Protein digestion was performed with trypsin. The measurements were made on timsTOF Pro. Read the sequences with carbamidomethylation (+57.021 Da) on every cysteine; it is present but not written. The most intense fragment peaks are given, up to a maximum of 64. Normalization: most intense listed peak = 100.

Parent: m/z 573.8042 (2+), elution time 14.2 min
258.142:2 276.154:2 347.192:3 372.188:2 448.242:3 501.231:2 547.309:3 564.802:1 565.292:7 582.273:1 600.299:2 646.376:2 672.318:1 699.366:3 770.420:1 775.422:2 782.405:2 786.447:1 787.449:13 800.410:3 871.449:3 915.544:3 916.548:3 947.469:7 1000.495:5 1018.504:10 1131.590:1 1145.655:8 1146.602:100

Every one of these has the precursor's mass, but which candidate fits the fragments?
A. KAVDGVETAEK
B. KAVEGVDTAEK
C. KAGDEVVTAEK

Pick C, KAGDEVVTAEK.

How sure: secure
Peak annotations: 276.154 is y2, 347.192 is y3, 448.242 is y4, 547.309 is y5, 646.376 is y6, 775.422 is y7, 947.469 is y9, 1018.504 is y10, 372.188 is b4, 501.231 is b5, 600.299 is b6, 699.366 is b7, 800.410 is b8, 871.449 is b9, 1000.495 is b10, 258.142 is y2-H2O, 782.405 is b8-H2O, 564.802 is p-H2O^2, 565.292 is p-NH3^2, 1146.602 is p